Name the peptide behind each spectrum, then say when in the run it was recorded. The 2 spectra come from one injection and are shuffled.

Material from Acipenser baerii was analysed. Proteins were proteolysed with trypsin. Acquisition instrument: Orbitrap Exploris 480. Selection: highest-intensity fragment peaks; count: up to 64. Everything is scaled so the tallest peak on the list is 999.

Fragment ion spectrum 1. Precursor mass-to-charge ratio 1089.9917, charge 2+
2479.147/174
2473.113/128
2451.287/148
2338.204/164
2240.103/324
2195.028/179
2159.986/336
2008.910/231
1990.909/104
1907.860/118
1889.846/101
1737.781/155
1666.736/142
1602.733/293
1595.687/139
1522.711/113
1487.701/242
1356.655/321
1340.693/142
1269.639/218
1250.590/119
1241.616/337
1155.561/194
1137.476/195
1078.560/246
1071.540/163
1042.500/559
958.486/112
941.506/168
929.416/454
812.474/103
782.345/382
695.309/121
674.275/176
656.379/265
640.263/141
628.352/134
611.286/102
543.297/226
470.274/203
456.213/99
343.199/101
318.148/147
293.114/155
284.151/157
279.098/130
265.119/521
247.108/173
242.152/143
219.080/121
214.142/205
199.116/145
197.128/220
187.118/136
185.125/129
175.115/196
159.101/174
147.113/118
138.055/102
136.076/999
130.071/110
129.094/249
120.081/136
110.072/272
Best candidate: QLDGYDMSNILFSSQSSMR
Certainty: 99%
Competing matches: none
Identified fragments: 120.081 = imm(F), 136.076 = imm(Y), 242.152 = b2, 674.275 = b6-H2O, 695.309 = y6, 782.345 = y7, 929.416 = y8, 1042.500 = y9, 1137.476 = b10, 1155.561 = y10, 1250.590 = b11, 1269.639 = y11, 1356.655 = y12, 1487.701 = y13, 1602.733 = y14
Elution time: 68.3 minutes

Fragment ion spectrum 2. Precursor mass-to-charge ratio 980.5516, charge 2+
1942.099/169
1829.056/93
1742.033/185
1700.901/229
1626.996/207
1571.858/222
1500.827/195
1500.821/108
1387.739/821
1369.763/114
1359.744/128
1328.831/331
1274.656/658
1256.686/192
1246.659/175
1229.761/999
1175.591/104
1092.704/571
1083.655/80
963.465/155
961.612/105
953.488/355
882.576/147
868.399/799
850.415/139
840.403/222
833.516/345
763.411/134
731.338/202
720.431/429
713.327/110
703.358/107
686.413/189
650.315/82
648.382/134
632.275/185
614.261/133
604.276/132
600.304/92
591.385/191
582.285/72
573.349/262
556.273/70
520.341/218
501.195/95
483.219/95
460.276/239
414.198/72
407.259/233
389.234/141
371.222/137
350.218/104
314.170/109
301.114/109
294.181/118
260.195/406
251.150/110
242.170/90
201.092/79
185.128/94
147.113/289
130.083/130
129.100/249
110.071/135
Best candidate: MSN(+0.98)GQLVHLPPVILAELK
Certainty: 95%
Competing matches: none
Identified fragments: 110.071 = imm(H), 147.113 = y1, 185.128 = internal LA, 251.150 = internal HL, 260.195 = y2, 294.181 = internal PPV, 301.114 = internal N(+0.98)GQ, 314.170 = internal LAE, 350.218 = internal LVH, 414.198 = internal N(+0.98)GQL, 460.276 = y4, 591.385 = internal PPVILA, 604.276 = a6, 614.261 = b6-H2O, 632.275 = b6, 713.327 = b7-H2O, 731.338 = b7, 840.403 = a8, 868.399 = b8, 961.612 = y9-H2O, 963.465 = b9-H2O, 1092.704 = y10, 1175.591 = b11, 1229.761 = y11, 1246.659 = a12, 1274.656 = b12, 1328.831 = y12, 1359.744 = a13, 1387.739 = b13, 1500.827 = b14, 1571.858 = b15, 1626.996 = y15, 1700.901 = b16, 1742.033 = y16, 1829.056 = y17
Elution time: 81.7 minutes